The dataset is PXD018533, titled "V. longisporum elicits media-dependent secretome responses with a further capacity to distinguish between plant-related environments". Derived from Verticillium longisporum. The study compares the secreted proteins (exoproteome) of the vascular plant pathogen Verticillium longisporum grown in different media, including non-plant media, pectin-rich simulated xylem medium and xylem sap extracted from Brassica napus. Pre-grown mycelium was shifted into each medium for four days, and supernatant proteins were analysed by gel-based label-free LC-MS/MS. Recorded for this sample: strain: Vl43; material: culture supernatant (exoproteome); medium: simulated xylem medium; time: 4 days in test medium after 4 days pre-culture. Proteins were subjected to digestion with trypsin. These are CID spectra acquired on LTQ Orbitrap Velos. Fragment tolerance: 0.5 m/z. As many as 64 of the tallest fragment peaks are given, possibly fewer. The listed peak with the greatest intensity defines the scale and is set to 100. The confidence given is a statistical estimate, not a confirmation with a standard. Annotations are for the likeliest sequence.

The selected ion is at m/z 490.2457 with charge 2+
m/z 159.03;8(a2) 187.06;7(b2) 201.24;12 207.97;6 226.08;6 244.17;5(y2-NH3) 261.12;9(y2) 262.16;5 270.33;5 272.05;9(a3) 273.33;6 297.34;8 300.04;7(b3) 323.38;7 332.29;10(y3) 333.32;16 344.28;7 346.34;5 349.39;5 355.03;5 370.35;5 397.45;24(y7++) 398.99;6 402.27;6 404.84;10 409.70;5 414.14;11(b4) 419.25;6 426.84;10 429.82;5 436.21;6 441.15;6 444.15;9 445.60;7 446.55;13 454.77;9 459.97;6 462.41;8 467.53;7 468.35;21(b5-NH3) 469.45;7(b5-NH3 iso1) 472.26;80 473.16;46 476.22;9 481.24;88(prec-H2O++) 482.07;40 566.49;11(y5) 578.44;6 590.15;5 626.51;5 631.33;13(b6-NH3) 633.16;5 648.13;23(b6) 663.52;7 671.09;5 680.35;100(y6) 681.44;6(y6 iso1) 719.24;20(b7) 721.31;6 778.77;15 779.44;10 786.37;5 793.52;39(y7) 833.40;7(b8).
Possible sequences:
- DAINAYANK (prob. 99%)
Share of listed intensity explained: 48%
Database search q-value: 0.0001